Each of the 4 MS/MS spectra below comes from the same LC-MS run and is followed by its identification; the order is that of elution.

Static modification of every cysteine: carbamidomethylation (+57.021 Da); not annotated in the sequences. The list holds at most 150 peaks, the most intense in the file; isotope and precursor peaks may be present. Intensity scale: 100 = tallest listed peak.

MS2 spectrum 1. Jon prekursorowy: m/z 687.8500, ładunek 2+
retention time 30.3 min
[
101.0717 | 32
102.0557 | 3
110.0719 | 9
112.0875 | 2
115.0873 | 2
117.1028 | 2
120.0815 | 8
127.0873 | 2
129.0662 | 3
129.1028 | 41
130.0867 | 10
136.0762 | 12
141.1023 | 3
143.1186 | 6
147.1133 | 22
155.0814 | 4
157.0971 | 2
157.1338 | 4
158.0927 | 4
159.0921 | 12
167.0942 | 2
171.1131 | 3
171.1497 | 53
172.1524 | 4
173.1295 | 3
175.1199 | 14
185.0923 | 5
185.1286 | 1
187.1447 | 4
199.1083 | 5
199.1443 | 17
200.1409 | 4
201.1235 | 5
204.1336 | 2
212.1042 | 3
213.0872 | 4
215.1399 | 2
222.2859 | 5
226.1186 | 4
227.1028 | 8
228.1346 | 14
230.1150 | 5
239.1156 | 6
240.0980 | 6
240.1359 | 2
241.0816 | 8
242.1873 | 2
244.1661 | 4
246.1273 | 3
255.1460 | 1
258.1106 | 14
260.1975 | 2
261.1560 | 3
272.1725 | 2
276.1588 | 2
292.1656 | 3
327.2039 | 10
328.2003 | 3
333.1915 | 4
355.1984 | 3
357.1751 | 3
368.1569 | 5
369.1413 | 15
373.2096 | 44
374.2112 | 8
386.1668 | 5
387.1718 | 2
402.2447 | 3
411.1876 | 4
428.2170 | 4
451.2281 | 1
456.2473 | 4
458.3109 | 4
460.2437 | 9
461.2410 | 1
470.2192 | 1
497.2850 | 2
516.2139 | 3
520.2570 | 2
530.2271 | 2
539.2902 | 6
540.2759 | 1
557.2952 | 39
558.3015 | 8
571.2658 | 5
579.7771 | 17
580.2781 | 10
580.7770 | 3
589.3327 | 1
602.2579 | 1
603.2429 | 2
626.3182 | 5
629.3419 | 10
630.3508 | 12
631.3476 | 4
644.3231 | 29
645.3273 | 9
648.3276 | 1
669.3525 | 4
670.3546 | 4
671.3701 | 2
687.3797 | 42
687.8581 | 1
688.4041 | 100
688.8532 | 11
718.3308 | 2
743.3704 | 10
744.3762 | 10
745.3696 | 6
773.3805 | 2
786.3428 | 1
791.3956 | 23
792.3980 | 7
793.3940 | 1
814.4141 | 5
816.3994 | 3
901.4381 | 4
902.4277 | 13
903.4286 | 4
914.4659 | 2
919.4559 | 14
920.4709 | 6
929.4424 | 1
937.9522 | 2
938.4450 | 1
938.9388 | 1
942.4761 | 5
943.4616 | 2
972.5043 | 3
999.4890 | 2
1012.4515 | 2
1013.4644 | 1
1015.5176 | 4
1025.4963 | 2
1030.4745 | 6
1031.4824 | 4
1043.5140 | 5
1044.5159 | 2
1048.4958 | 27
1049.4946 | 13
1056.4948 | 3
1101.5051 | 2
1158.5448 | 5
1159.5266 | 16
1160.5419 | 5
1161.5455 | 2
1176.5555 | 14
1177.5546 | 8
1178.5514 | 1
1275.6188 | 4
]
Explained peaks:
147.1133	y1 +K
276.1588	y2 +E
373.2096	y3 +P
460.2437	y4 +S
557.2952	y5 +P
644.3231	y6 +S
791.3956	y7 +F
919.4559	y8 +Q
1048.4958	y9 +E
1176.5555	y10 +Q
1275.6188	y11 +V
199.1443	b2 +VV
327.2039	b3 +Q
456.2473	b4 +E
129.1028	y1-H2O
130.0867	y1-NH3
355.1984	y3-H2O
626.3182	y6-H2O
773.3805	y7-H2O
901.4381	y8-H2O
902.4277	y8-NH3
451.2281	y8-H2O^2+
1158.5448	y10-H2O
1159.5266	y10-NH3
579.7771	y10-H2O^2+
171.1497	a2
157.0971	internal-SP-CO
185.0923	internal-SP
199.1083	internal-PE-CO
200.1409	internal-VQ-CO
227.1028	internal-PE
228.1346	internal-VQ
230.1150	internal-QE-CO
240.0980	internal-QE-H2O
258.1106	internal-QE
357.1751	internal-VQE
368.1569	internal-QEQ-H2O
386.1668	internal-QEQ
411.1876	internal-PSPE
101.0717	Imm-Q
102.0557	Imm-E
120.0815	Imm-F
172.1524	a2 13C
374.2112	y3 13C
387.1718	internal-QEQ 13C
558.3015	y5 13C
580.2781	y10-H2O^2+ 13C
580.7770	y10-H2O^2+ 13C2
645.3273	y6 13C
792.3980	y7 13C
903.4286	y8-NH3 13C
1049.4946	y9 13C
1177.5546	y10 13C
1178.5514	y10 13C2
ID: VVQEQFSPSPEK
Chance of being right: 0.99
Modified residues: none; Molecular formula: C61H95N15O21; Protein: Citramalyl-CoA lyase, mitochondrial (CLYBL, Q8N0X4); Position in protein: 279-290; Protein's organism: Homo sapiens; Neutral mass: 1373.685 Da

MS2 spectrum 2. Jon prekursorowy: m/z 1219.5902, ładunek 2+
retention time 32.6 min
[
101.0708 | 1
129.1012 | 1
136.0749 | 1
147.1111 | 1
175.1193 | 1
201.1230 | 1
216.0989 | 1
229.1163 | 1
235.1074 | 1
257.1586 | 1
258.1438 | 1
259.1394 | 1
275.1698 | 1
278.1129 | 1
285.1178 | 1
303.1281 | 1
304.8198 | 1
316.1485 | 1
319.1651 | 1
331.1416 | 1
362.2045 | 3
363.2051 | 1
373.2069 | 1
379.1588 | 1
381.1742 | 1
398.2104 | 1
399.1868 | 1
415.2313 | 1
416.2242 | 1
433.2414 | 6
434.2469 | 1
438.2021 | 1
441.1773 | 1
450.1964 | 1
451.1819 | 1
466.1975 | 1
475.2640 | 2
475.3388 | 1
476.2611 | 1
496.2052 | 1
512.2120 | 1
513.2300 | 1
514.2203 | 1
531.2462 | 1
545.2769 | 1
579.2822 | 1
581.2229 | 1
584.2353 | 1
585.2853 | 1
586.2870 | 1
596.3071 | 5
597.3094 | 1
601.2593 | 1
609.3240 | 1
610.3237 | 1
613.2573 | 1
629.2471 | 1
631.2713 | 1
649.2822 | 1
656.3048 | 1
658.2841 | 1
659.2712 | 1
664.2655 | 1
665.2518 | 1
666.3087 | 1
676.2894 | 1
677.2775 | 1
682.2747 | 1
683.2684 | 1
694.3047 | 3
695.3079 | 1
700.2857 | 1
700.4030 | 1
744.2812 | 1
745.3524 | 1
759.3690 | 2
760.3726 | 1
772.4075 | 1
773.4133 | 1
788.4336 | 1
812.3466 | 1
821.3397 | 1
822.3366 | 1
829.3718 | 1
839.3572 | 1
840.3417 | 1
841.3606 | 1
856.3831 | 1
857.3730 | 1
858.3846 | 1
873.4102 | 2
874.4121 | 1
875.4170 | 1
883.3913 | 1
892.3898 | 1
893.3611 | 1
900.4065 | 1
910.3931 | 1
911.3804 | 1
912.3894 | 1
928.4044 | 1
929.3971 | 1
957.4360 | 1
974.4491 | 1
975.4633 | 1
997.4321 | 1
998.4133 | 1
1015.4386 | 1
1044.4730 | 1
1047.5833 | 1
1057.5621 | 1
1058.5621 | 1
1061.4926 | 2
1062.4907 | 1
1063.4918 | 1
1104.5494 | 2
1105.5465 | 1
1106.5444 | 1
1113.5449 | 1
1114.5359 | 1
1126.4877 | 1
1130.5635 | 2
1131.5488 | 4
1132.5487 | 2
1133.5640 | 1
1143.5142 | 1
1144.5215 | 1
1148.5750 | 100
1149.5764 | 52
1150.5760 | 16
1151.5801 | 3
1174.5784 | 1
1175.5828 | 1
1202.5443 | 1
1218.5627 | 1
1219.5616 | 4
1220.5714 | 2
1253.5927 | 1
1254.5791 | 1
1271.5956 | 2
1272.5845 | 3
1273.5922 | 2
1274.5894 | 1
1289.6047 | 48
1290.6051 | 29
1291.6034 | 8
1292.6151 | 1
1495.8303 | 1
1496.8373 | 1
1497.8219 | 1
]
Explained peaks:
147.1111	y1 +K
275.1698	y2 +Q
362.2045	y3 +S
433.2414	y4 +A
596.3071	y5 +Y
759.3690	y6 +Y
873.4102	y7 +N
1061.4926	y9 +ST
1174.5784	y10 +I
1289.6047	y11 +D
129.1012	y1-H2O
258.1438	y2-NH3
415.2313	y4-H2O
579.2822	y5-NH3
856.3831	y7-NH3
957.4360	y8-NH3
1044.4730	y9-NH3
1271.5956	y11-H2O
1272.5845	y11-NH3
201.1230	internal-IS
216.0989	internal-TN
235.1074	internal-AY
278.1129	internal-NY
285.1178	internal-STN-H2O
303.1281	internal-STN
316.1485	internal-DIS
441.1773	internal-NYY
450.1964	internal-YQTG
466.1975	internal-STNY
512.2120	internal-NYYA
101.0708	Imm-Q
136.0749	Imm-Y
363.2051	y3 13C
434.2469	y4 13C
597.3094	y5 13C
760.3726	y6 13C
874.4121	y7 13C
875.4170	y7 13C2
1062.4907	y9 13C
1063.4918	y9 13C2
1175.5828	y10 13C
1273.5922	y11-NH3 13C
1274.5894	y11-NH3 13C2
1290.6051	y11 13C
1291.6034	y11 13C2
1292.6151	y11 13C3
ID: (ac)-MKAQAYQTGKDISTNYYASQK
Chance of being right: 0.90
Modified residues: acetylation on the N-terminus; Molecular formula: C106H164N28O36S; Protein: Endoplasmin (HSP90B1, P14625); Position in protein: 662-682; Protein's organism: Homo sapiens; Neutral mass: 2437.166 Da

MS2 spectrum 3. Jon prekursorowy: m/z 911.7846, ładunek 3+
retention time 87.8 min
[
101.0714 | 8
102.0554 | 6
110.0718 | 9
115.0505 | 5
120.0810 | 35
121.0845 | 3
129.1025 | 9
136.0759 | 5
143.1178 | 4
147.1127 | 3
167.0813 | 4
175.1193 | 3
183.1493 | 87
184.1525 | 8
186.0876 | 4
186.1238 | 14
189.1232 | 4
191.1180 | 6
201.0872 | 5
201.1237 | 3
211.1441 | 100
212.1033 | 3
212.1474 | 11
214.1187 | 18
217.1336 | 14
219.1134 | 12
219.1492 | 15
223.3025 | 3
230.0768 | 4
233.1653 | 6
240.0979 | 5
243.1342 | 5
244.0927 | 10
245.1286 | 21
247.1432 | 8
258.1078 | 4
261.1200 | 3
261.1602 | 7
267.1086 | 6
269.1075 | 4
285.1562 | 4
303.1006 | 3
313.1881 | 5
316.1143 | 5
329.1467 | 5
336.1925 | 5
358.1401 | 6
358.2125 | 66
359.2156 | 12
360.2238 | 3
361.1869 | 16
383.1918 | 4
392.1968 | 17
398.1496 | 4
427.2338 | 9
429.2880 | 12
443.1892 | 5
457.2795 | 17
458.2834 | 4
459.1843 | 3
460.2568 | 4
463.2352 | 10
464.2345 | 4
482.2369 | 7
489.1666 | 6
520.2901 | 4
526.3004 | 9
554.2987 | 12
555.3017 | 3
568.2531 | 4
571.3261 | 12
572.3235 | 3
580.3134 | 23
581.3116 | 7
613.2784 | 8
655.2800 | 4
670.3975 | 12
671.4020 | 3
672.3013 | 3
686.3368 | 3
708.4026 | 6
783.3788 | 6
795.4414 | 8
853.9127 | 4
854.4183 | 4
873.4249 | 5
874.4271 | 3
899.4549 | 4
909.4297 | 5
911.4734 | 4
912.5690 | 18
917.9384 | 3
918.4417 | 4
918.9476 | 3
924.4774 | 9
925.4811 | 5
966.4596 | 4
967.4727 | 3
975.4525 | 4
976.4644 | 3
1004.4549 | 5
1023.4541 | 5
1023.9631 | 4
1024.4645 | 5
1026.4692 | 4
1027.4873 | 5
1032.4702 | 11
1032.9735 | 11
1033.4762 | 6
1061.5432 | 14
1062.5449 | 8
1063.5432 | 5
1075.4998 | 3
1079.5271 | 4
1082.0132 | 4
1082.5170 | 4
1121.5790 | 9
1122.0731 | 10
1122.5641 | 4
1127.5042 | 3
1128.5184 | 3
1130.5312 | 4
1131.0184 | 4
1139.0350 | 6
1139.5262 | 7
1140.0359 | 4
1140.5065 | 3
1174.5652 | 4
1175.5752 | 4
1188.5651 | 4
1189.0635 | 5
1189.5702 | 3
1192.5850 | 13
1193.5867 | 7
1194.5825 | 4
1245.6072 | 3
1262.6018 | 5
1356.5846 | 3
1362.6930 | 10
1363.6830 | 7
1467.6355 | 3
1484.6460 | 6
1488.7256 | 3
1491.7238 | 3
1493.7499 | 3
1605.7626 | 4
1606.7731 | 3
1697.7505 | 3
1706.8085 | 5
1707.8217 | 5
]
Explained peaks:
189.1232	y2 +AV
336.1925	y3 +F
580.3134	y5 +PF
708.4026	y6 +K
795.4414	y7 +S
924.4774	y8 +E
1061.5432	y9 +H
1192.5850	y10 +M
1362.6930	y12 +GI
1491.7238	y13 +E
1605.7626	y14 +N
1706.8085	y15 +T
853.9127	y15^2+
917.9384	y16^2+ +Q
975.4525	y17^2+ +D
1032.4702	y18^2+ +N
1082.0132	y19^2+ +V
1139.0350	y20^2+ +N
1188.5651	y21^2+ +V
211.1441	b2 +PL
358.2125	b3 +F
457.2795	b4 +V
571.3261	b5 +N
670.3975	b6 +V
899.4549	b8 +ND
1174.5652	y10-H2O
909.4297	y16-NH3^2+
966.4596	y17-H2O^2+
1023.4541	y18-H2O^2+
1130.5312	y20-NH3^2+
554.2987	b5-NH3
1004.4549	b18-H2O^2+
183.1493	a2
429.2880	a4
186.1238	internal-VN-CO
191.1180	internal-FA-CO
214.1187	internal-VN
217.1336	internal-PF-CO
219.1134	internal-FA
219.1492	internal-FV-CO
230.0768	internal-ND
233.1653	internal-LF-CO
244.0927	internal-DQ
245.1286	internal-PF
247.1432	internal-FV
261.1602	internal-LF
267.1086	internal-HE
269.1075	internal-MH
313.1881	internal-VNV
329.1467	internal-VND
361.1869	internal-FVN
392.1968	internal-PFF
398.1496	internal-MHE
443.1892	internal-NVND
459.1843	internal-NDQT
460.2568	internal-FVNV
463.2352	internal-PFFA
482.2369	internal-HESK
520.2901	internal-KPFF
101.0714	Imm-Q
102.0554	Imm-E
110.0718	Imm-H
120.0810	Imm-F
121.0845	Imm-F 13C
184.1525	a2 13C
212.1474	b2 13C
359.2156	b3 13C
458.2834	b4 13C
464.2345	internal-PFFA 13C
555.3017	b5-NH3 13C
581.3116	y5 13C
671.4020	b6 13C
854.4183	y15^2+ 13C
918.4417	y16^2+ 13C
918.9476	y16^2+ 13C2
925.4811	y8 13C
1023.9631	y18-H2O^2+ 13C
1024.4645	y18-H2O^2+ 13C2
1032.9735	y18^2+ 13C
1033.4762	y18^2+ 13C2
1062.5449	y9 13C
1063.5432	y9 13C2
1082.5170	y19^2+ 13C
1175.5752	y10-H2O 13C
1189.0635	y21^2+ 13C
1189.5702	y21^2+ 13C2
1193.5867	y10 13C
1194.5825	y10 13C2
1606.7731	y14 13C
1707.8217	y15 13C
ID: PLFVNVNDQTNEGIMHESKPFFAV
Chance of being right: 0.99
Modified residues: none; Molecular formula: C124H185N31O37S; Protein: Carbamoyl-phosphate synthase [ammonia], mitochondrial (CPS1, P31327); Position in protein: 351-374; Protein's organism: Homo sapiens; Neutral mass: 2732.332 Da

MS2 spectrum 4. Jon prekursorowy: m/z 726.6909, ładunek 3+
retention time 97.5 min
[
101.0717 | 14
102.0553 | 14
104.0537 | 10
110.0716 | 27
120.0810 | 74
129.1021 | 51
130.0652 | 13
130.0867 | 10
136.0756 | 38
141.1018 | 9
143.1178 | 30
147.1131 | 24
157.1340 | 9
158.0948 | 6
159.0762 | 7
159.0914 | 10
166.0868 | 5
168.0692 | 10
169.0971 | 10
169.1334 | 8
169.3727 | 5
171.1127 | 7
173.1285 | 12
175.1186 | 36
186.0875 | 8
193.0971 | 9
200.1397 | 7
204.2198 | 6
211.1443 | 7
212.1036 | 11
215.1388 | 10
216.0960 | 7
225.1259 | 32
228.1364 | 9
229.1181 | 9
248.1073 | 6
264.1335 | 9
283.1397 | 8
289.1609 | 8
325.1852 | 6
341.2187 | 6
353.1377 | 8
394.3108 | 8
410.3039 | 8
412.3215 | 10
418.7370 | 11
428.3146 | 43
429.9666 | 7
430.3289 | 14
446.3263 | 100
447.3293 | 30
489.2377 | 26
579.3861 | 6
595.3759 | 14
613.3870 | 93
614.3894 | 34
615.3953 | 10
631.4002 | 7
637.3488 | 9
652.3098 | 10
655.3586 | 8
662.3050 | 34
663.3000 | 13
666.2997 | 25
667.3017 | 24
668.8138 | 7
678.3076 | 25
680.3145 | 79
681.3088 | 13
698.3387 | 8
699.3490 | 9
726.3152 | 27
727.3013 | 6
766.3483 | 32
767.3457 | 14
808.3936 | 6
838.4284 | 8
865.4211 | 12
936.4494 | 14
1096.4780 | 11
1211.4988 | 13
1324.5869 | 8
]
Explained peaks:
175.1186	y1 +R
289.1609	y2 +N
489.2377	y4 +AE
652.3098	y5 +Y
766.3483	y6 +N
865.4211	y7 +V
936.4494	y8 +A
1096.4780	y9 +C
1211.4988	y10 +D
1324.5869	y11 +L
158.0948	y1-NH3
101.0717	a1
102.0553	Imm-E
136.0756	Imm-Y
767.3457	y6 13C
ID: QALGIAQTALDCAVNYAENR
Chance of being right: 0.99
Modified residues: only the fixed ones; Molecular formula: C91H148N28O32S; Protein: Short-chain specific acyl-CoA dehydrogenase, mitochondrial (ACADS, P16219); Position in protein: 278-297; Protein's organism: Homo sapiens; Neutral mass: 2177.051 Da

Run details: Species sampled: Homo sapiens. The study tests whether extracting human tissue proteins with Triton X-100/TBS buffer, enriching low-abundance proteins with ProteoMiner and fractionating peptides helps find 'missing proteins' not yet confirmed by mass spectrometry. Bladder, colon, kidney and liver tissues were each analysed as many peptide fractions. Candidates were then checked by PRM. Experimental condition: material: liver tissue; method: LC-MS/MS, Q Exactive HF. Fragmentation by HCD.